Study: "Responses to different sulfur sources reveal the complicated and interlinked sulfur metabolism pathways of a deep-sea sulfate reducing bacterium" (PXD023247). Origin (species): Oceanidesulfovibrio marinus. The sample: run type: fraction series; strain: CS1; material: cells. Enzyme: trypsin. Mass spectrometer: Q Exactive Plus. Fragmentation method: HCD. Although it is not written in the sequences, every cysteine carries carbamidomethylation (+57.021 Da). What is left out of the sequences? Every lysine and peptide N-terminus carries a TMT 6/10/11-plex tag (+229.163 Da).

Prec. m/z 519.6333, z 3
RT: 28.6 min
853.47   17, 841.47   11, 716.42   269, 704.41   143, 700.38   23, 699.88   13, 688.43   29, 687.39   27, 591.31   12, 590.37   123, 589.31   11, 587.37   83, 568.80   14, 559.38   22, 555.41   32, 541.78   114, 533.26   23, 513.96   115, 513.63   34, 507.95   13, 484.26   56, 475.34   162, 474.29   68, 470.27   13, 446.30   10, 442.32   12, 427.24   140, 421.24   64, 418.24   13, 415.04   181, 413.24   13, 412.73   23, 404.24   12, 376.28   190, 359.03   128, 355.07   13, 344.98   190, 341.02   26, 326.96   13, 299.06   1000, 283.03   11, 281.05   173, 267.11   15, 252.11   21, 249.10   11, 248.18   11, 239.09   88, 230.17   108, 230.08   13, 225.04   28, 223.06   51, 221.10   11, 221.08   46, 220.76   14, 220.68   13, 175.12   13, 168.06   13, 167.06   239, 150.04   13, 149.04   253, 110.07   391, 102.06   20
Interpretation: PFLEHNDVK
Match confidence: almost certain, 99%
Mods: only the fixed ones | Elemental formula: C66[13C]8H115N15[15N]2O19 | Calculated monoisotopic mass: 1555.8764 Da | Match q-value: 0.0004 | Source protein: Phosphotransacetylase family protein (DQK91_02045, A0A6P1ZLQ5) | Taxon: Oceanidesulfovibrio marinus | Residues the ladder does not order: P1-F2
Ion assignments:
102.06 → immonium E
110.07 → immonium H
230.08 → int(ND)
230.17 → tag ion
249.10 → int(EH-H2O)
252.11 → int(HN)
267.11 → int(EH)
376.28 → y1
412.73 → y5-NH3²⁺
418.24 → b5-H2O²⁺
421.24 → y5²⁺
427.24 → b5²⁺
446.30 → a2
474.29 → b2
475.34 → y2
484.26 → b6²⁺
513.63 → parent-H2O³⁺
513.96 → parent-NH3³⁺
533.26 → b7-NH3²⁺
541.78 → b7²⁺
559.38 → a3
587.37 → b3
590.37 → y3
591.31 → b8²⁺
687.39 → y4-NH3
704.41 → y4
716.42 → b4
841.47 → y5
853.47 → b5